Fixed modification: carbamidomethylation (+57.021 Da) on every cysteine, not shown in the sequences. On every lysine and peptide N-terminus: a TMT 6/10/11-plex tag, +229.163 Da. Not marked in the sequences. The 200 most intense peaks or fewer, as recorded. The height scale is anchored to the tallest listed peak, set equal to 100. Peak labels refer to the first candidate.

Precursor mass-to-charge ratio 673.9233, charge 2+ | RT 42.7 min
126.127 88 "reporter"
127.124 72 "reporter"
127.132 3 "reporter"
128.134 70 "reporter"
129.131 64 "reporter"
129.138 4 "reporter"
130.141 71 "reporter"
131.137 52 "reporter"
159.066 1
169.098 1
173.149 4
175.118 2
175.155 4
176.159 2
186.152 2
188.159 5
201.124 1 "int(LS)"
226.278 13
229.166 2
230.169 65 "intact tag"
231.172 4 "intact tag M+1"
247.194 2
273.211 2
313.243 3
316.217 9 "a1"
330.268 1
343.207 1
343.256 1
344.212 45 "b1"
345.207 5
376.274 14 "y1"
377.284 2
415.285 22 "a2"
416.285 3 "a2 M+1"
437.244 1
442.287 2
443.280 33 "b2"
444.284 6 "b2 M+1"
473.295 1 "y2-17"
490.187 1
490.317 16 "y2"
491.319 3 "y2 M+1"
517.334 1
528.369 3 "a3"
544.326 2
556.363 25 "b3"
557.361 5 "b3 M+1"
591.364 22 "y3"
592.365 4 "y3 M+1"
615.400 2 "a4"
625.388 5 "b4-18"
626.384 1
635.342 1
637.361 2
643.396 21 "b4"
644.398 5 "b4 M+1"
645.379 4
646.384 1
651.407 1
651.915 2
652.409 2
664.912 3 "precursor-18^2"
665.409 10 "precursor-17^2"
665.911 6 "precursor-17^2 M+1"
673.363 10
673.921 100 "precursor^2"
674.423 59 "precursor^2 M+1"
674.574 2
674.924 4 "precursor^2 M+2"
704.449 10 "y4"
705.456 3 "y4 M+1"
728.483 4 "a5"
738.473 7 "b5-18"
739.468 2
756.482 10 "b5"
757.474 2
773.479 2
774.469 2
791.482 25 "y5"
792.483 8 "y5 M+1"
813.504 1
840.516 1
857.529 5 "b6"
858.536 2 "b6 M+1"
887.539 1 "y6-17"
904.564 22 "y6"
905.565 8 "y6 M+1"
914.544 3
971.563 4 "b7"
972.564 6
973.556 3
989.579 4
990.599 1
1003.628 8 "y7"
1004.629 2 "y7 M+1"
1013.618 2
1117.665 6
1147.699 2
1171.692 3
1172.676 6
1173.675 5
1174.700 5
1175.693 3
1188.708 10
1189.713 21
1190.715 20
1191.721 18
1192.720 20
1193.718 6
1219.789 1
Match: NVLSLTNK
How sure: almost certain, 99%
Modifications: only the fixed ones
Molecular formula: C54[13C]8H109N13[15N]2O17
Calculated monoisotopic mass: 1345.8335 Da
Mass error: -1.1 ppm
Intensity explained: 81%
Cleavages seen: 7 of 7
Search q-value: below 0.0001
Organism: Homo sapiens
Neutral mass: 1345.832 Da
Residues whose order the peaks leave open: none

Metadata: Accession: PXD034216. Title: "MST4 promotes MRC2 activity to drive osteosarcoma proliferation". The biological material was derived from Homo sapiens. Recorded for this sample: strain: SaOS-2; material: osteosarcoma cells; tmt mix: MST4 overexpression and empty vector control, three replicates each. Proteins were subjected to digestion with trypsin. Precursors were fragmented using HCD; instrument: Orbitrap Fusion.